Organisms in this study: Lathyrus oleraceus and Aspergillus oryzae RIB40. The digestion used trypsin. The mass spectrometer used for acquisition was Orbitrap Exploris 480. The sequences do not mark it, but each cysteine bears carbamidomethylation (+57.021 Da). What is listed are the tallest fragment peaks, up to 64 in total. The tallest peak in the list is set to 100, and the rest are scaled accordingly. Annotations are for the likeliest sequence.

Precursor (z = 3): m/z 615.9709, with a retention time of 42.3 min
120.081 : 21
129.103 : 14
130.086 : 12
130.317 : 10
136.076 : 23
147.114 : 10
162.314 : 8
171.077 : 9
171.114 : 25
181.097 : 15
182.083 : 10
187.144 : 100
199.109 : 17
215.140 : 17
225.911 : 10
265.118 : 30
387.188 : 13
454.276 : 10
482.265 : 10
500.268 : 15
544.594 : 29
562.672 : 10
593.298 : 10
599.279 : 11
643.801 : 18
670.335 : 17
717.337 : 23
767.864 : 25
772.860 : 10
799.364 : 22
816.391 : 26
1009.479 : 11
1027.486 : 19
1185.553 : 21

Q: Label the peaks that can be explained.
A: 120.081 Imm-F, 129.103 y1-18, 130.086 y1-17, 147.114 y1, 171.114 int(PT-28), 181.097 int(PT-18), 187.144 a2, 199.109 int(PT), 215.140 b2, 387.188 int(SAEV), 544.594 y15^3, 643.801 y12^2, 670.335 y6, 717.337 y13^2, 767.864 y14^2, 816.391 y15^2, 1009.479 y9-18, 1027.486 y9, 1185.553 y11

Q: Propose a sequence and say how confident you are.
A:
- TLPTFTSAEVESHNNAK (confidence 0.99)